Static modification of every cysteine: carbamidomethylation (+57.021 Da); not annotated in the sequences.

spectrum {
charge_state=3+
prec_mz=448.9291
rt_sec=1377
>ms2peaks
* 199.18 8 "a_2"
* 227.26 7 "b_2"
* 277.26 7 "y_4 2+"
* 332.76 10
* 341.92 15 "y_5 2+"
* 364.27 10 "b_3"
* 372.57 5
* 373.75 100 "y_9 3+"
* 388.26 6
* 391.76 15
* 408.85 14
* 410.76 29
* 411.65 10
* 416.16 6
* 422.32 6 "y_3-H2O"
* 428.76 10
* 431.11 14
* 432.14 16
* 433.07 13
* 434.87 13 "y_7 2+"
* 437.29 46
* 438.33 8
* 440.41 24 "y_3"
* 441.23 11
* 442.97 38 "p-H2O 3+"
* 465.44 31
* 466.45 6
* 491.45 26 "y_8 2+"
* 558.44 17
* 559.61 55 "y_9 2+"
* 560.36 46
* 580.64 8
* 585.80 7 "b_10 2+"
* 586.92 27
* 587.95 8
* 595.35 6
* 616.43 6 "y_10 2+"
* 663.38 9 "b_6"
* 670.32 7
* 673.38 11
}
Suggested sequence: LLHLADELHKR
ID confidence: confident, 99%
Elemental formula: C60H101N19O16 | Calculated mass: 1343.7674 Da | Precursor mass error: -1.4 ppm | Share of listed intensity explained: 46% | Bond coverage: 8 of 10 | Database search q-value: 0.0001 | From protein: Clp R domain-containing protein (CHLRE_02g090850v5, A0A2K3E193) | Protein positions: 664-674 | Taxon: Chlamydomonas reinhardtii | Order taken from the database: A5-D6, H9-K10

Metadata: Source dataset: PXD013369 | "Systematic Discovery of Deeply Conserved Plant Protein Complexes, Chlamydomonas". Sample organism: Chlamydomonas reinhardtii. Sample conditions: run type: fraction series; material: whole cells; fraction: 50. The enzyme used for digestion was trypsin. The spectra were recorded with CID fragmentation. Low-resolution MS/MS; allow 0.5 m/z on fragment masses.